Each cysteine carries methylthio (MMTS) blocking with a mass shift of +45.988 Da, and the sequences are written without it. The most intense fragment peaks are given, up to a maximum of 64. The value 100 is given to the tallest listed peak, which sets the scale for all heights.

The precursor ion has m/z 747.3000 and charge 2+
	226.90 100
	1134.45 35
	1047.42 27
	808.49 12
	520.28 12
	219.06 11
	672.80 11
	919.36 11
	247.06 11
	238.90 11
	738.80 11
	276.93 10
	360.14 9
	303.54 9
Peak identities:
mz,ion
219.06,a2
247.06,b2
360.14,b3
520.28,y4
672.80,y12^2+
919.36,y7
1047.42,y9
1134.45,y10
Candidates, best first:
1) CPLSGACYSPEFK - 0.99
Modified residues: only the fixed ones | Formula: C64H96N14O19S4 | Error: -0.3 ppm | Share of listed intensity explained: 46% | Taxon: Homo sapiens | Order not shown by the fragments: G5-A6, C7-S9, P10-K13

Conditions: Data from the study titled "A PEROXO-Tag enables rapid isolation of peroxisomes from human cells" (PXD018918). Organism: Homo sapiens. The study introduces a peroxisome-targeted 3XHA epitope tag (PEROXO-Tag) and an anti-HA immunoprecipitation workflow for rapid isolation of peroxisomes from HEK293T cells, characterised by proteomics. Sample conditions: strain: HEK293T; material: whole-cell lysate; extract: none (whole-cell digest); pool: Control-PEROXO and HA-PEROXO cells combined, high pH fractionated. The enzyme used for digestion was trypsin. Measured on Q Exactive HF-X.